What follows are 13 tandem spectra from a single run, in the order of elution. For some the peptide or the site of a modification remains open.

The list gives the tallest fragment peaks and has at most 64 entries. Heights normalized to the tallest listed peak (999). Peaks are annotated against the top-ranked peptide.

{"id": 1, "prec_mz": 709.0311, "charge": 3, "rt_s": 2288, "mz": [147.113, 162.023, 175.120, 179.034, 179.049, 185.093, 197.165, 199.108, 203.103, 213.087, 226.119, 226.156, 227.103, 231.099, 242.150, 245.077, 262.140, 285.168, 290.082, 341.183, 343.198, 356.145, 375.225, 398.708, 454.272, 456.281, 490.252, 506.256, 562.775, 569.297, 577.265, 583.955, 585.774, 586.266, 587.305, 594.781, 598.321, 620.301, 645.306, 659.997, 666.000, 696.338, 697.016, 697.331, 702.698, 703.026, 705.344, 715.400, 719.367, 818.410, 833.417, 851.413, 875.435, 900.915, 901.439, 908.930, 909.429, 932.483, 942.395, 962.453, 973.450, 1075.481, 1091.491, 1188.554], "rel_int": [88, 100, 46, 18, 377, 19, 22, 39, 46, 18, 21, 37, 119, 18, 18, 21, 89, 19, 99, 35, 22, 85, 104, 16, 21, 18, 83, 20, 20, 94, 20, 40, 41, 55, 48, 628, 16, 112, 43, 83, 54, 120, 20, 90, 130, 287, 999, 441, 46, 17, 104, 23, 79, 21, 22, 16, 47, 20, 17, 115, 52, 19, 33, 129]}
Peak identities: 147.11 = y1; 262.14 = y2; 375.23 = y3; 490.25 = y4; 715.40 = y6; 285.17 = b2; 398.71 = b6++; 562.78 = b9++; 705.34 = b12++; 875.44 = b15++; 696.34 = b12-H2O++; 702.70 = prec-H2O+++; 703.03 = prec-NH3+++; 185.09 = int(DP-CO); 213.09 = int(DP); 226.16 = int(PK); 341.18 = int(DPK); 569.30 = int(PKDLD)
Interpretation: QRPREEQAEVADPKDLDK with an M+1 precursor
Probability correct: 90%

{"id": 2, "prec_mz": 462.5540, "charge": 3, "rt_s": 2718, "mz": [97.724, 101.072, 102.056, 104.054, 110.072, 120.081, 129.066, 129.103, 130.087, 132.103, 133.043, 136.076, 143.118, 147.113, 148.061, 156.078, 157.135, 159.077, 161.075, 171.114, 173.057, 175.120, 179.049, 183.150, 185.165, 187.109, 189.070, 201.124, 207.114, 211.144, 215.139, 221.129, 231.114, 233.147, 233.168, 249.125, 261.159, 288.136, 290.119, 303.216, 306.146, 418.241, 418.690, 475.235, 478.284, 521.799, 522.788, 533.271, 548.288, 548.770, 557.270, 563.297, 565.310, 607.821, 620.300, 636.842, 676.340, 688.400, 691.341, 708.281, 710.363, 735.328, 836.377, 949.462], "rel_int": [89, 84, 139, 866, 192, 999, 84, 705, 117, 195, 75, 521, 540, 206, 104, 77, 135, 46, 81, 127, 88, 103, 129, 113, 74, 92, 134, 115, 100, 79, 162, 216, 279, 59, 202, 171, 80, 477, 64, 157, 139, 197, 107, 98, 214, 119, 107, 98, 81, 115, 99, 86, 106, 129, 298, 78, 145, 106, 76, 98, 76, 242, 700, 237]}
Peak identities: 147.11 = y1; 303.22 = y2; 418.24 = y3; 533.27 = y4; 620.30 = y5; 735.33 = y6; 836.38 = y7; 418.69 = y7++; 949.46 = y8; 475.24 = y8++; 548.77 = y9++; 189.07 = b2; 290.12 = b3; 129.10 = y1-H2O; 130.09 = y1-NH3; 161.08 = a2; 288.14 = int(GTF-H2O); 306.15 = int(GTF); 104.05 = immonium M; 120.08 = immonium F
Interpretation: MGTFITDSDDRK
Probability correct: 99%
Organism: Nematostella vectensis
Specificity: one end was not made by the enzyme

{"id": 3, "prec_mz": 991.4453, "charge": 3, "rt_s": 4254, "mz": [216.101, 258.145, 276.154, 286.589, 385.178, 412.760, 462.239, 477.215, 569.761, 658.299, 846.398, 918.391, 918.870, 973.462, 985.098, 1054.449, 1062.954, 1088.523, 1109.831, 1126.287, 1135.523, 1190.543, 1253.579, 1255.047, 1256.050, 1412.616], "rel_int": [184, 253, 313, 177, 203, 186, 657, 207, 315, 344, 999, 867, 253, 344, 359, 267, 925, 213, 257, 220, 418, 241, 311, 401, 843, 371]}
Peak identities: 276.15 = y2; 462.24 = y3; 846.40 = y7; 1135.52 = y10; 918.39 = b16++; 1062.95 = b19++; 1255.05 = b23++; 258.15 = y2-H2O; 1054.45 = b19-NH3++; 985.10 = prec-NH3+++
Interpretation: NSNRADEESFVAERDDTSTPGTEWEK with an M+2 precursor
Probability correct: 60%
Competing matches: none of these, probability 40%

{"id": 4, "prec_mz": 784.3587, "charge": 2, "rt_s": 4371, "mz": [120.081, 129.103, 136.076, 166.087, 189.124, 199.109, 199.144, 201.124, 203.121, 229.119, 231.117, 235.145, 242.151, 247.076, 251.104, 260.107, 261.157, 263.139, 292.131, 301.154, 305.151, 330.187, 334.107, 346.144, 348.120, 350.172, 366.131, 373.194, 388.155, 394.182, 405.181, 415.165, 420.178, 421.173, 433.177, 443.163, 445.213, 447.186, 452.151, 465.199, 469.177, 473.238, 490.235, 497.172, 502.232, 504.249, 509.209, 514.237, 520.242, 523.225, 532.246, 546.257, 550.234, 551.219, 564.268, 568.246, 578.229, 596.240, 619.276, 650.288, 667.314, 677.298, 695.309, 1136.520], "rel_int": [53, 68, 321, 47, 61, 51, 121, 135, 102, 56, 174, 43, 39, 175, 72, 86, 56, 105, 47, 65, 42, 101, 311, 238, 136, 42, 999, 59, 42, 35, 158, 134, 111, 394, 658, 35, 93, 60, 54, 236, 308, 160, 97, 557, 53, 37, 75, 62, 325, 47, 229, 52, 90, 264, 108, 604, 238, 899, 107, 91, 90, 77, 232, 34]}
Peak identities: none made
Interpretation: none found

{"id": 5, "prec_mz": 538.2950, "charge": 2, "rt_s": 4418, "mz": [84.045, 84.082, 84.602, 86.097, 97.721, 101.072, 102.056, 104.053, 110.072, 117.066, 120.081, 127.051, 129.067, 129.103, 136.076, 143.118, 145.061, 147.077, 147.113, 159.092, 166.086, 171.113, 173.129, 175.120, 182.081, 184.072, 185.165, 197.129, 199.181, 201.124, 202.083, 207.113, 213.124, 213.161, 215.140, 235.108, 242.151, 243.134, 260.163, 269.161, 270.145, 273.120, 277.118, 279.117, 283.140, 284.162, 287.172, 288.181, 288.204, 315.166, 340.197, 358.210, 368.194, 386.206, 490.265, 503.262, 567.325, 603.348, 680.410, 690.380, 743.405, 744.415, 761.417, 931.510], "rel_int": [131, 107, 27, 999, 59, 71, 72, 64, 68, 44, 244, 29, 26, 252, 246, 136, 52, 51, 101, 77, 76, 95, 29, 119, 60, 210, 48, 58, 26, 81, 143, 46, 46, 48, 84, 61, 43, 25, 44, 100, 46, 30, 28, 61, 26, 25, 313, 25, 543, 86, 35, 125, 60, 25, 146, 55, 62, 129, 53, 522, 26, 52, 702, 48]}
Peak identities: 175.12 = y1; 288.20 = y2; 490.27 = y4; 603.35 = y5; 690.38 = y6; 761.42 = y7; 145.06 = b2; 202.08 = b3; 315.17 = b4; 386.21 = b5; 743.41 = y7-H2O; 127.05 = b2-H2O; 184.07 = b3-H2O; 368.19 = b5-H2O; 117.07 = a2; 287.17 = a4; 358.21 = a5; 143.12 = int(GL-CO); 171.11 = int(GL); 173.13 = int(SI-CO); 201.12 = int(SI); 242.15 = int(GLA); 86.10 = immonium L/I
Interpretation: GSGLASISDIR
Probability correct: 99%
Organism: Nematostella vectensis
Specificity: one end was not made by the enzyme

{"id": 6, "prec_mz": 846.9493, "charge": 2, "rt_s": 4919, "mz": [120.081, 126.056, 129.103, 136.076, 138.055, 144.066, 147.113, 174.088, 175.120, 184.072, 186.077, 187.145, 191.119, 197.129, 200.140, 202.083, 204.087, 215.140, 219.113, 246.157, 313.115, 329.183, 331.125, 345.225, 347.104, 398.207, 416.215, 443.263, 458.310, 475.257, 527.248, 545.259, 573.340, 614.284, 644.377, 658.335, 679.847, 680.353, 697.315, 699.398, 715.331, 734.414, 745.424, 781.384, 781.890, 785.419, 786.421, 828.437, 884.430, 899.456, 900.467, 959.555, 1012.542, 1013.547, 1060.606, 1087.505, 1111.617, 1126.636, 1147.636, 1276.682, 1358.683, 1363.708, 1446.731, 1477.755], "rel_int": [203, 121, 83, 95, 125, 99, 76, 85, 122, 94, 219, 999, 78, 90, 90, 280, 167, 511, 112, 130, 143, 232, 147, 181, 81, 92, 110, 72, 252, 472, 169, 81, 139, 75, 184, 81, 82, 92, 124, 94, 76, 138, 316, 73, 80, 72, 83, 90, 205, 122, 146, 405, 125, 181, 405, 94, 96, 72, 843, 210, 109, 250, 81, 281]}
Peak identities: 175.12 = y1; 246.16 = y2; 345.23 = y3; 458.31 = y4; 573.34 = y5; 644.38 = y6; 745.42 = y7; 959.56 = y9; 1060.61 = y10; 1147.64 = y11; 1276.68 = y12; 1363.71 = y13; 1477.76 = y14; 215.14 = b2; 329.18 = b3; 416.22 = b4; 545.26 = b5; 1446.73 = b14; 197.13 = b2-H2O; 398.21 = b4-H2O; 527.25 = b5-H2O; 614.28 = b6-H2O; 715.33 = b7-H2O; 187.15 = a2; 174.09 = int(NS-CO); 184.07 = int(NS-H2O); 202.08 = int(NS); 313.12 = int(NSE-H2O); 331.13 = int(NSE)
Interpretation: TINSESTITTADIVAR with an M+1 precursor
Probability correct: 99%
Organism: Nematostella vectensis

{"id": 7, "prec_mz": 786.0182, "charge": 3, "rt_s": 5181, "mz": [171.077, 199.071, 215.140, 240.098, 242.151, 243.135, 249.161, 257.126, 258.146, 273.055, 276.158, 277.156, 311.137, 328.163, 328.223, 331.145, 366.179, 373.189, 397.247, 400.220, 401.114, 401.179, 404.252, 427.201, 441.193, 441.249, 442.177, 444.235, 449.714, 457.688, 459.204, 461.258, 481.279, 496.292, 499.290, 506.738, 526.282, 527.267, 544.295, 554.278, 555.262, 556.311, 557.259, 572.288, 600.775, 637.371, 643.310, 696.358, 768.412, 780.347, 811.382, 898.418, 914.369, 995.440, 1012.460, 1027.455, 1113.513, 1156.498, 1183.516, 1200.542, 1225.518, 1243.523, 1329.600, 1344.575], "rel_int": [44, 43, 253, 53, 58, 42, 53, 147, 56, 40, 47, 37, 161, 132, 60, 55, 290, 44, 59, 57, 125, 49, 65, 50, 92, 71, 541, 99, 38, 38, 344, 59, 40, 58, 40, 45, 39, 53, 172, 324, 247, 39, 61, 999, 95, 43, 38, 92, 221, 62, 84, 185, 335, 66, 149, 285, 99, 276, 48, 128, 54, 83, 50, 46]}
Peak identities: 276.16 = y2; 404.25 = y3; 696.36 = y5; 811.38 = y6; 898.42 = y7; 449.71 = y7++; 1012.46 = y8; 506.74 = y8++; 1113.51 = y9; 557.26 = y9++; 1200.54 = y10; 600.78 = y10++; 1329.60 = y11; 273.06 = b2; 401.11 = b3; 914.37 = b7; 457.69 = b7++; 1027.46 = b8; 1156.50 = b9; 1243.52 = b10; 1344.58 = b11; 258.15 = y2-H2O; 995.44 = y8-NH3; 1183.52 = y10-NH3; 1225.52 = b10-H2O; 780.35 = prec-NH3+++; 401.18 = int(RDE)
Interpretation: C(+39.99)EQIRDELESTNSDYEKEK
Probability correct: 75%
Competing matches: none of these, probability 25%

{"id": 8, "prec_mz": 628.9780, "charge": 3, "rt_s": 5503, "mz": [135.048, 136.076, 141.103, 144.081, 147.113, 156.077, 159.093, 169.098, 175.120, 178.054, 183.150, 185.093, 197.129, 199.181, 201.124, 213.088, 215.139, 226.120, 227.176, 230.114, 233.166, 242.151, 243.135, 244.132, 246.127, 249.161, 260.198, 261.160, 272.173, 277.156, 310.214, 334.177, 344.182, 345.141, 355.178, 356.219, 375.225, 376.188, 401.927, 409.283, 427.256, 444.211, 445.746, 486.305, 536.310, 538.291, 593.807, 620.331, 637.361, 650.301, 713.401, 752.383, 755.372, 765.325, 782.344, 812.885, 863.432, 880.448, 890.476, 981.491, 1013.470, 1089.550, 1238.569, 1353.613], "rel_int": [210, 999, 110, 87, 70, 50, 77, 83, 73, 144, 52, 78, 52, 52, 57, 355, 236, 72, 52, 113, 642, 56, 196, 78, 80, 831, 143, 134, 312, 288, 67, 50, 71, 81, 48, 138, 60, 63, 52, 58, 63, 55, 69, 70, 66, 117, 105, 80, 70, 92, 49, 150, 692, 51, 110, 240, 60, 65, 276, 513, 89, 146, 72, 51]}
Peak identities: 147.11 = y1; 536.31 = y4; 890.48 = y7; 445.75 = y7++; 201.12 = b2; 782.34 = b7; 765.33 = b7-NH3; 159.09 = immonium W
Interpretation: ISHDNTNPDPAWFLEK with an M+1 precursor
Probability correct: 45%
Competing matches: none of these, probability 55%

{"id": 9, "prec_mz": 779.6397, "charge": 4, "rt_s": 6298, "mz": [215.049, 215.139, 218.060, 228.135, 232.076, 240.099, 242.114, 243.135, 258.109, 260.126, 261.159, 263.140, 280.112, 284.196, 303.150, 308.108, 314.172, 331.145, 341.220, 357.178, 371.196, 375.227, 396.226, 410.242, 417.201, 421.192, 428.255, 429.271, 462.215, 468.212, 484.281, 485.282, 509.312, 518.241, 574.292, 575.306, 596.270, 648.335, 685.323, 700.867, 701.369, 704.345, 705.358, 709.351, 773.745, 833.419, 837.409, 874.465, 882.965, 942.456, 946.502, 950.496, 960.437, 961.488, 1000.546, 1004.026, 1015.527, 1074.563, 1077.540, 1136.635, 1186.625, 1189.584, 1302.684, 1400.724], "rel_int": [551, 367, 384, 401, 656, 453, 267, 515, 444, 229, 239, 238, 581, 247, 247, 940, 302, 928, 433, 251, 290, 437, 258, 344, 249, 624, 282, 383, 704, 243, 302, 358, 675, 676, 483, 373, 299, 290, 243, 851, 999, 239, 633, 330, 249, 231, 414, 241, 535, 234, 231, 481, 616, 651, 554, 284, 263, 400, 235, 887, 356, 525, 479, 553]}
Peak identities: 1400.72 = y12; 700.87 = y12++; 1077.54 = y19++; 961.49 = y26+++; 232.08 = b2; 960.44 = b9; 1074.56 = y9-NH3; 1189.58 = y10-NH3; 701.37 = y12++ iso1
Interpretation: AC(+57.02)PRPGFSSPDGELELPPDKFIEPSGWK with an M+2 precursor
Probability correct: 60%
Competing matches: none of these, probability 40%

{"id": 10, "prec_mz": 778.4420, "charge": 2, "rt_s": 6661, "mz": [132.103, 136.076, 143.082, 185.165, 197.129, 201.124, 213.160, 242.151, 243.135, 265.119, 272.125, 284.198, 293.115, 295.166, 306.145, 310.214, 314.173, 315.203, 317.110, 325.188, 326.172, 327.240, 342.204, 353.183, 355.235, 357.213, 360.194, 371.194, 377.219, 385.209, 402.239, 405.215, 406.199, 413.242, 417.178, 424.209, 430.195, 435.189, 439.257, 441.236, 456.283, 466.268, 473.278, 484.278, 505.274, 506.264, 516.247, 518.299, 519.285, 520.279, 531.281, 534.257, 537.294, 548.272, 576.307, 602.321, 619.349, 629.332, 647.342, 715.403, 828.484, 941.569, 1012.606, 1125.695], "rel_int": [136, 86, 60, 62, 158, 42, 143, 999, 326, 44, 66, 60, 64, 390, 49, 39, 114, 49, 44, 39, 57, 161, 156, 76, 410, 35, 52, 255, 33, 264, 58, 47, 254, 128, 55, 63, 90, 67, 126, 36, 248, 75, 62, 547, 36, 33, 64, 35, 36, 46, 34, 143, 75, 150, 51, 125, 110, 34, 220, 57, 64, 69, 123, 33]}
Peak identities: 315.20 = y3; 402.24 = y4; 473.28 = y5; 715.40 = y7; 828.48 = y8; 941.57 = y9; 1012.61 = y10; 1125.70 = y11; 201.12 = b2; 430.20 = b4; 385.21 = y4-NH3
Interpretation: LSNDIALIELASPAK with an M+1 precursor
Probability correct: 80%
Competing matches: LSN(+0.98)DIALIELASPAK, probability 5%
A deamidated peptide is hard to tell from a heavier isotope of the unmodified one.

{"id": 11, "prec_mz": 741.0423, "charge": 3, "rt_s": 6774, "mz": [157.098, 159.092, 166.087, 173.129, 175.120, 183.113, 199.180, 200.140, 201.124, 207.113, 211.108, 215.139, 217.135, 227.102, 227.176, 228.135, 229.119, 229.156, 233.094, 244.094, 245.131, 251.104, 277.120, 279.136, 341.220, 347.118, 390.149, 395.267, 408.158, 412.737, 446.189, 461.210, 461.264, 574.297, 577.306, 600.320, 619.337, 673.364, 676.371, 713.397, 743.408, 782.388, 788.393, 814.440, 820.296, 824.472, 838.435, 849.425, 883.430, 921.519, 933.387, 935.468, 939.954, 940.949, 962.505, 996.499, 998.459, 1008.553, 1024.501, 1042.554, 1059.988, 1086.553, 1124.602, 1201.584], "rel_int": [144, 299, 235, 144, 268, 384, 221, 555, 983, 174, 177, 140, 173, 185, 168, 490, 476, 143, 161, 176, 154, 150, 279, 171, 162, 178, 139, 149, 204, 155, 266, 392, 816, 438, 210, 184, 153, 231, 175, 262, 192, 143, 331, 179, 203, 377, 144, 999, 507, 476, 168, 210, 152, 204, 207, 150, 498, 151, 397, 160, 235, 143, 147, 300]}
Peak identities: 577.31 = y5; 676.37 = y6; 782.39 = y14++; 939.95 = y17++; 996.50 = y18++; 229.12 = b2; 788.39 = y7-NH3; 211.11 = b2-H2O; 201.12 = a2
Interpretation: EVLDSLGEKLSEDEVGEMIK with an M+1 precursor
Probability correct: 80%
Competing matches: none of these, probability 20%

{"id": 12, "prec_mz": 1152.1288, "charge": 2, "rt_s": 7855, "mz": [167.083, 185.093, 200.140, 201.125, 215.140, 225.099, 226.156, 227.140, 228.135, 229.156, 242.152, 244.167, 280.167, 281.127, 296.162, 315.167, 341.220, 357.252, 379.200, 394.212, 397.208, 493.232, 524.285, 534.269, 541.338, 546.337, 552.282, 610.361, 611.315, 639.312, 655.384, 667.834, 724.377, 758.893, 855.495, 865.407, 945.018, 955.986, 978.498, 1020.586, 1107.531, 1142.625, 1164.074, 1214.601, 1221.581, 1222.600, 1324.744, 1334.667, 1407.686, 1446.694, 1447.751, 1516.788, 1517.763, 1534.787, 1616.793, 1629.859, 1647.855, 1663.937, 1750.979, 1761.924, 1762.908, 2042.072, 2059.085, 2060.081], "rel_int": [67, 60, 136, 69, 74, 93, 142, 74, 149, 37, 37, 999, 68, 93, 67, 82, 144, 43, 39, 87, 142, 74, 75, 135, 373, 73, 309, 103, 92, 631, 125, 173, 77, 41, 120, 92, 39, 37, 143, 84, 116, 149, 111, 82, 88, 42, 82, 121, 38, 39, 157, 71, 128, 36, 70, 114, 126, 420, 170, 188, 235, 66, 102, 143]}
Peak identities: 244.17 = y2; 357.25 = y3; 541.34 = y5; 655.38 = y6; 855.50 = y8; 1324.74 = y12; 1663.94 = y15; 1750.98 = y16; 228.14 = b2; 315.17 = b3; 1762.91 = b16; 2060.08 = b19; 226.16 = y2-H2O; 227.14 = y2-NH3; 2059.09 = y19-NH3; 1517.76 = b14-H2O; 2042.07 = b19-H2O; 200.14 = a2; 167.08 = int(SP-H2O); 185.09 = int(SP); 201.13 = int(LS); 225.10 = int(HS); 341.22 = int(NLL)
Interpretation: (+43.01)-ALSTHSPEIENLLSLNPSIPK
Probability correct: 85%
Competing matches: none of these, probability 15%
Organism: Nematostella vectensis

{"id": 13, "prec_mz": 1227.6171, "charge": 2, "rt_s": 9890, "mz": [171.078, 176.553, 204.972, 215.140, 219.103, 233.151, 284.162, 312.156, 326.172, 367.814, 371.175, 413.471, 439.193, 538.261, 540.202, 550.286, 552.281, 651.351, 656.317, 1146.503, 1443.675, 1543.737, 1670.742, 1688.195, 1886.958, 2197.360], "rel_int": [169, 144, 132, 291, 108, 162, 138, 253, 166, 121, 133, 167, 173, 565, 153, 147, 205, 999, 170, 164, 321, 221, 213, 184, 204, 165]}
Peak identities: 233.15 = y2; 439.19 = b4; 538.26 = b5; 651.35 = b6; 656.32 = b12++; 1670.74 = b15; 215.14 = y2-H2O; 550.29 = y5-H2O; 312.16 = int(PVD)
Interpretation: VSDHVLPVDYDAMVETLFTSTL with an M+2 precursor
Probability correct: 90%
Organism: Nematostella vectensis

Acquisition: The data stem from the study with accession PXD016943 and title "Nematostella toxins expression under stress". The biological source of the sample is Nematostella vectensis. Experimental condition: material: whole polyps (3 females pooled); strain: North Carolina population; treatment: control (20 °C, normal conditions). Protease used: trypsin. Precursors were fragmented using HCD; instrument: Q Exactive.